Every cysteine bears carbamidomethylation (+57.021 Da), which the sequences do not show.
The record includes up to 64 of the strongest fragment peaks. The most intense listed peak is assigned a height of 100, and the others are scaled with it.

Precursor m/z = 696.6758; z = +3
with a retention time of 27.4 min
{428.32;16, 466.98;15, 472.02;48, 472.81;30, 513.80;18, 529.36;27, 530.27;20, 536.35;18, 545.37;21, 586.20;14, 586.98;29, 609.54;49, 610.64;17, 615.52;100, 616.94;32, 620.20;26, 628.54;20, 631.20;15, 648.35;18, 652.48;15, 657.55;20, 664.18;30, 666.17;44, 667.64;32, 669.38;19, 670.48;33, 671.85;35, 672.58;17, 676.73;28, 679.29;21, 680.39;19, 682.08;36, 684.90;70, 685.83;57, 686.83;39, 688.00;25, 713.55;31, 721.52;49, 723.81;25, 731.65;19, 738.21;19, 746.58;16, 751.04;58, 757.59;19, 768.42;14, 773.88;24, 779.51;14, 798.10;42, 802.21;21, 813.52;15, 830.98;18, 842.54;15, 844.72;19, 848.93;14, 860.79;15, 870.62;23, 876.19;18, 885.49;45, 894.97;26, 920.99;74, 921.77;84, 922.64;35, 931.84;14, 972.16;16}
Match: SCASQLVLGDN[Deamidated]SPALRENR (prob. 0.80); alternatively SCASQLVLGDNSPALREN[Deamidated]R (prob. 0.15)
Localization is not certain.
Source protein: Aspartate aminotransferase, cytoplasmic (Got1, P13221); Taxon: Rattus norvegicus; Precursor neutral mass: 2087.006 Da
What each peak is, assuming the first: y9++ (529.36), y10++ (586.98), y11++ (615.52), b13++ (666.17), y5-H2O (669.38), y12++ (671.85), y13++ (721.52), y16++ (885.49), y17++ (920.99)

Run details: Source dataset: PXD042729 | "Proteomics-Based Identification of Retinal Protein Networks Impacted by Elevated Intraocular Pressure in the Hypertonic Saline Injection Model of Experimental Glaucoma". The sample analysed here came from Rattus norvegicus. The sample: strain: Brown Norway; material: retina; health: ocular hypertension; treatment: hypertonic saline episcleral vein injection; time: 3 weeks after ocular hypertension. Digestion enzyme: trypsin. Run on LTQ Orbitrap Velos. Fragment masses are of low resolution, good to about 0.5 m/z.